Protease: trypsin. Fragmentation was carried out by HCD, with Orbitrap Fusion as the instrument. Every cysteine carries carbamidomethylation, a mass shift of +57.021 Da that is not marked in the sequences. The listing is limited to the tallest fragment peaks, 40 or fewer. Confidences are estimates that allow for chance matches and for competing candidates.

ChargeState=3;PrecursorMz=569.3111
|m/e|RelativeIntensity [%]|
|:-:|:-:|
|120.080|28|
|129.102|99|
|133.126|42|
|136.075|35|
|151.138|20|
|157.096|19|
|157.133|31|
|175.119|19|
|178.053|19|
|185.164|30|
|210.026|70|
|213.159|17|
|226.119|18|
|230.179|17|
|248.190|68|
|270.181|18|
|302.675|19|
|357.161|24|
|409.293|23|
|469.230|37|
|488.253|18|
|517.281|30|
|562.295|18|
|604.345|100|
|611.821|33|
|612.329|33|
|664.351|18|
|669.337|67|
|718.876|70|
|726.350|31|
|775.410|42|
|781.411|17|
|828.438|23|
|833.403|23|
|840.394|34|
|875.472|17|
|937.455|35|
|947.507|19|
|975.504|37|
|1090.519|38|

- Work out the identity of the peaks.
  151.138 y1 +K[+4.0251], 248.190 y2 +P, 604.345 y5 +PQM, 302.675 y5^2, 828.438 y7 +SH, 975.504 y8 +F, 488.253 y8^2, 1090.519 y9 +D, 611.821 y10^2 +K[+4.0251], 669.337 y11^2 +D, 718.876 y12^2 +V, 775.410 y13^2 +I, 517.281 y13^3, 157.096 b2 +GV, 270.181 b3 +I, 664.351 b12^2, 133.126 y1-H2O, 230.179 y2-H2O, 947.507 b9-H2O, 129.102 a2, 185.164 int. VI-CO, 213.159 int. VI, 226.119 int. PQ, 357.161 int. PQM, 120.080 imm(F)

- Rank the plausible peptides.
  GVIVDK[+4.0251]DFSHPQMPK[+4.0251] - almost certain, 99%